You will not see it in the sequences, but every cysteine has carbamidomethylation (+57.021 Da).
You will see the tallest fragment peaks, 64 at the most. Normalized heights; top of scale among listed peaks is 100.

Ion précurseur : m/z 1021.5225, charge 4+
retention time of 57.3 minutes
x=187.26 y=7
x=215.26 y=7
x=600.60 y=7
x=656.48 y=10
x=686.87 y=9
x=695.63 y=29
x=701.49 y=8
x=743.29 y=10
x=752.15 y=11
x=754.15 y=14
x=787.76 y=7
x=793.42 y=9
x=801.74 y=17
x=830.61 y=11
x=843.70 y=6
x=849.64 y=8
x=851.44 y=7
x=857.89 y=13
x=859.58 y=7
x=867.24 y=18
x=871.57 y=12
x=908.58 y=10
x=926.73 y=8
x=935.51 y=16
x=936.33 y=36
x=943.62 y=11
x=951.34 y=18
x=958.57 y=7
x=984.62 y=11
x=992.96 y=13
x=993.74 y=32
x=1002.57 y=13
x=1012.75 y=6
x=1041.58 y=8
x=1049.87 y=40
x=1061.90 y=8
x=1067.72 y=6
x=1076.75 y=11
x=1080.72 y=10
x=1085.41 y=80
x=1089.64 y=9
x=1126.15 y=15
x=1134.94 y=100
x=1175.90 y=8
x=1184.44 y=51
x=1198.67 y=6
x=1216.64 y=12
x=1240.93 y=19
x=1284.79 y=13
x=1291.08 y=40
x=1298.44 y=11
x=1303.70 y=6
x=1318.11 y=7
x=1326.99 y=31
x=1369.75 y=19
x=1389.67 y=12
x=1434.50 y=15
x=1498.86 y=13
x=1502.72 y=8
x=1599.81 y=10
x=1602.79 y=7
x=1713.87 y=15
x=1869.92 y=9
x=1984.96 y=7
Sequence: ITPGSKSAQSQMSQGDLVVAIDGVNTEGMTHLEAQNKIK, almost certain, 99%
Precursor mass error: +4.8 ppm
Intensity explained: 52%
Precursor neutral mass: 4082.061 Da
Order not shown by the fragments: I1-T2, P3-M12, V19-A20, G23-V24, G28-T30, A34-K39
Labelled peaks: a2 187.26; b2 215.26; y6 701.49; y7 830.61; y15++ 857.89; b18++ 908.58; y17++ 935.51; y8 943.62; b20-H2O++ 984.62; y18++ 992.96; b20++ 993.74; y19++ or b21++ 1049.87; b11-H2O 1067.72; y9 1080.72; y21++ 1134.94; y22++ 1184.44; b12-H2O 1198.67; b12 1216.64; y23++ 1240.93; y24++ 1298.44; b13 1303.70; y25++ 1326.99; y12 1369.75; y27++ 1434.50; y13 1498.86; b30++ 1502.72; y14 1599.81; y15 1713.87; y17 1869.92; y18 1984.96

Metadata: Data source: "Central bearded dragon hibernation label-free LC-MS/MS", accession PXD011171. Sampled organism(s): Pogona vitticeps. The proteins were cleaved with trypsin. Mass spectrometer: Orbitrap Fusion Lumos. The fragment scans are low resolution (about ±0.5 m/z).